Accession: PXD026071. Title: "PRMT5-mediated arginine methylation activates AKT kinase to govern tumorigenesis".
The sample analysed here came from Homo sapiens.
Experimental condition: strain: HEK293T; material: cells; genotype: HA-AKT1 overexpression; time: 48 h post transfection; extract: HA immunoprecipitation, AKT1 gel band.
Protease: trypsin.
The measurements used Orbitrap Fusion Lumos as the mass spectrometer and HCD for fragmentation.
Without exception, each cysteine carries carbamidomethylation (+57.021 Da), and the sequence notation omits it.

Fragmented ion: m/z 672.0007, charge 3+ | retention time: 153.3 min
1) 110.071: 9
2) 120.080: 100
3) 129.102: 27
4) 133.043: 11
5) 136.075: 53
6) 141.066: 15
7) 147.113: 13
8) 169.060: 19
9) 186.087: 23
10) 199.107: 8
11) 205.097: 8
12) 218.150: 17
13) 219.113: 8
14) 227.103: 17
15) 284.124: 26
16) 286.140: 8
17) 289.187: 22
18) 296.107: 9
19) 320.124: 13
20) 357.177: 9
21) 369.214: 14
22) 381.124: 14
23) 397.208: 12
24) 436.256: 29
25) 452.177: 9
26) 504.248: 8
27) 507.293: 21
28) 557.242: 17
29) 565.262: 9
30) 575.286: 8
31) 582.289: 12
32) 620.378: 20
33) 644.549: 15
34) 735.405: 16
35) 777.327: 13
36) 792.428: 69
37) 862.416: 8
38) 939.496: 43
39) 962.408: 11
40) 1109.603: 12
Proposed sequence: ANPEGLCYGLFGDLAFAAK
Match probability: 99%
Other candidates: -
Modified residues: only the fixed ones
Molecular formula: C92H136N22O27S
Precursor error: +6.8 ppm
Explained intensity: 87%
Bonds covered: 13 of 18
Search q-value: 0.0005
Protein match: GATOR2 complex protein WDR24 (WDR24, Q96S15)
Protein positions: 338-356
Organism: Homo sapiens
Assigned peaks: imm. F (120.080), y8 (792.428), imm. Y (136.075), y9 (939.496), y4 (436.256), y1-18 (129.102), internal PEG (284.124), b2 (186.087), y3 (289.187), y5 (507.293), y6 (620.378), b2-17 (169.060), internal PE (227.103), y2 (218.150), internal PEGLC (557.242), y7 (735.405), internal CYG (381.124), internal FGD (320.124), y1 (147.113), internal PEGL (397.208), y11 (1109.603), b6 (582.289), b9 (962.408), imm. C(cam) (133.043), internal GDLA (357.177), b5-17 (452.177), b6-17 (565.262), internal AF (219.113), internal FG (205.097), internal PE-28 (199.107), internal GDL (286.140)